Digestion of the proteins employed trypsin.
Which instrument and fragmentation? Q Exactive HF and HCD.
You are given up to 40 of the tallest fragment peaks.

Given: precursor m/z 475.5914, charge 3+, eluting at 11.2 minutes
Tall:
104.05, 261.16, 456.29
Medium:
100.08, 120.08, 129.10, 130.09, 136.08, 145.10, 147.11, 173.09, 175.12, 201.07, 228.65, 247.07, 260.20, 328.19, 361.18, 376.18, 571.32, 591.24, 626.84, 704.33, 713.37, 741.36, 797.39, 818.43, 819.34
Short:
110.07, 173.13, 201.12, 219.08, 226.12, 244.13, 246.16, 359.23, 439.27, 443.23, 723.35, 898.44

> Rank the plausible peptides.
ATNRPNSIDPALR
Est. probability: 0.99

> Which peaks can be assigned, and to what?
[(145.10, "a2"), (173.09, "b2"), (175.12, "y1"), (228.65, "y4++"), (439.27, "y4-NH3"), (443.23, "b4"), (456.29, "y4"), (571.32, "y5"), (626.84, "y11++"), (713.37, "a7"), (723.35, "b7-H2O"), (741.36, "b7")]

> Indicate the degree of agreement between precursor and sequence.
The calculated m/z comes out at 475.5917, for an error of -0.6 ppm.

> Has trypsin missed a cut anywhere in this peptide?
Count: 0.

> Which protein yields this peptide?
Cell division control protein 48 (CDC48, P25694), residues 356 to 368.

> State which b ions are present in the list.
b2, b4 and b7.